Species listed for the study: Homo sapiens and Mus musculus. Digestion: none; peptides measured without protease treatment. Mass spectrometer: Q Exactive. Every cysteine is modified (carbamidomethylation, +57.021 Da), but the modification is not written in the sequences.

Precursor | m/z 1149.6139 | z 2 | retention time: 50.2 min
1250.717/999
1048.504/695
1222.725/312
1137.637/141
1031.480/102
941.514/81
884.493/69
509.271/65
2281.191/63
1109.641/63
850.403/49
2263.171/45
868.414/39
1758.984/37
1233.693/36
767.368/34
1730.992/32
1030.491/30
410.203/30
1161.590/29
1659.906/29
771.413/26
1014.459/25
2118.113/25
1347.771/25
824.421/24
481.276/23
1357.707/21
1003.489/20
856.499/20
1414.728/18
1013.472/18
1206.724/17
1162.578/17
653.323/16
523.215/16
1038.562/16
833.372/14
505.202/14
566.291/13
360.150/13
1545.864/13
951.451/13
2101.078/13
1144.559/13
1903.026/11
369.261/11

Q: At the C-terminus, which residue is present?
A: Residue: tyrosine (Y).

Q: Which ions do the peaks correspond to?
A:
* 951.451 = y9+
* 1048.504 = y10+ +P
* 1161.590 = y11+ +L
* 1357.707 = y13+ +PV
* 1414.728 = y14+ +G
* 369.261 = b3+ +LVR
* 771.413 = b7+
* 884.493 = b8+ +L
* 941.514 = b9+ +G
* 1038.562 = b10+ +P
* 1137.637 = b11+ +V
* 1250.717 = b12+ +L
* 1347.771 = b13+ +P
* 1545.864 = b15+ +PT
* 1659.906 = b16+ +N
* 1758.984 = b17+ +V
* 1903.026 = b19+ +GS
* 2118.113 = b21+ +NT
* 523.215 = y5-NH3+
* 1030.491 = y10-H2O+
* 1031.480 = y10-NH3+
* 1144.559 = y11-NH3+
* 1233.693 = b12-NH3+
* 2101.078 = b21-NH3+
* 856.499 = a8+
* 1109.641 = a11+
* 1222.725 = a12+
* 1730.992 = a17+
* 360.150 = internal GSNT
* 410.203 = internal PPTN
* 509.271 = internal PPTNV
* 566.291 = internal PPTNVG
* 1162.578 = y11+ M+1

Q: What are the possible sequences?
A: LVRSSNNLGPVLPPTNVGSNTY-[Amidated] (prob. 99%)

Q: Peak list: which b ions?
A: b3, b7, b8, b9, b10, b11, b12, b13, b15, b16, b17, b19 and b21.

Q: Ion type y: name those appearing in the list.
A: y9, y10, y11, y13 and y14.

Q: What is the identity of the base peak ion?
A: mz=1250.717; ion=b12+; description=the first 12 residues (LVRSSNNLGPVL), charge 1+

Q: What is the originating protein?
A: Islet amyloid polypeptide (Iapp, P12968, Mus musculus), residues 53 to 74.